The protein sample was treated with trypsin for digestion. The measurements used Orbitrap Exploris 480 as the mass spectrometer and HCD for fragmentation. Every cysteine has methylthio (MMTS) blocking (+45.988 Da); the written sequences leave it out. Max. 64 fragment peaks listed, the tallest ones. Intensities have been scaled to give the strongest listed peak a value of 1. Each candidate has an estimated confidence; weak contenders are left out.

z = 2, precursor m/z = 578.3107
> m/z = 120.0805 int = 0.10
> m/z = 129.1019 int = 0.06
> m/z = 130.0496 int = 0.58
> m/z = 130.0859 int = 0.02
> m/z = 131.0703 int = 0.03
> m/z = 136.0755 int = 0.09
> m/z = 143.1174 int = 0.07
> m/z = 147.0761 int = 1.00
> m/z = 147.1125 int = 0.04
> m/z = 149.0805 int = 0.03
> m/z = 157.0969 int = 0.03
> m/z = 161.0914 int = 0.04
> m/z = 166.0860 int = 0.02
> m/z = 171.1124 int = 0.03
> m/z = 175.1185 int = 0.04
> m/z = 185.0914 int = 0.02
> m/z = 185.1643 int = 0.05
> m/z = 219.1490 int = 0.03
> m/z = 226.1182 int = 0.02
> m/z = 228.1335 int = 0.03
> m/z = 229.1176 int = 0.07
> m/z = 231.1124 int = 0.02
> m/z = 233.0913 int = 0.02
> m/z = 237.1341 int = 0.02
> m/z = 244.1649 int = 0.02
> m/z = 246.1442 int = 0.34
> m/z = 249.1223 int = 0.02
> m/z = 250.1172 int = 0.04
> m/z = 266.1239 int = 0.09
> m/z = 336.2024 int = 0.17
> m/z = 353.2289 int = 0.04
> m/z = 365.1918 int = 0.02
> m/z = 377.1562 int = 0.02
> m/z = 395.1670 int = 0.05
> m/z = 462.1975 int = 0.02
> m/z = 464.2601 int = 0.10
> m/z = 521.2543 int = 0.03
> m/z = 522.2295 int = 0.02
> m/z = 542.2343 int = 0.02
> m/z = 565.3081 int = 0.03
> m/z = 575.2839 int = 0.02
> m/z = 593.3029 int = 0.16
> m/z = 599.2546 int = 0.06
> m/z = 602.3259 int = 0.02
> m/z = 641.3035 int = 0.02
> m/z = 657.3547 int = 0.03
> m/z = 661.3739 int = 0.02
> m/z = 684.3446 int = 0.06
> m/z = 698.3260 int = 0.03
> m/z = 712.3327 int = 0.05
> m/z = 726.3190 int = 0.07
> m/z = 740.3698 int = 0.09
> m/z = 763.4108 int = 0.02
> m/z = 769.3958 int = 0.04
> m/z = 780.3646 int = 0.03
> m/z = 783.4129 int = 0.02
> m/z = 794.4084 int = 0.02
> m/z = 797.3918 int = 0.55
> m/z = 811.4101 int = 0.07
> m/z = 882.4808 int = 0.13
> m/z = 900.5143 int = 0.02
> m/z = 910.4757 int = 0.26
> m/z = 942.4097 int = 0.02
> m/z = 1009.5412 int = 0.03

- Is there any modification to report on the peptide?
  None.

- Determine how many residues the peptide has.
  Residue count: 10.

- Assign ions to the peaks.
  147.0761 is y1 +Q, 246.1442 is y2 +V, 336.2024 is b3 +VVH, 464.2601 is b4 +Q, 593.3029 is b5 +E, 740.3698 is b6 +F, 797.3918 is b7 +G, 910.4757 is b8 +I, 1009.5412 is b9 +V, 130.0496 is y1-NH3, 228.1335 is y2-H2O, 229.1176 is y2-NH3, 780.3646 is b7-NH3, 565.3081 is a5, 769.3958 is a7, 882.4808 is a8, 143.1174 is GI-CO internal, 171.1124 is GI internal, 237.1341 is VH internal, 266.1239 is HQ internal, 365.1918 is VHQ internal, 377.1562 is HQE-H2O internal, 395.1670 is HQE internal, 462.1975 is QEFG internal, 542.2343 is HQEF internal, 120.0805 is imm(F)

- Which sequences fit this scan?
  #1 VVHQEFGIVQ, high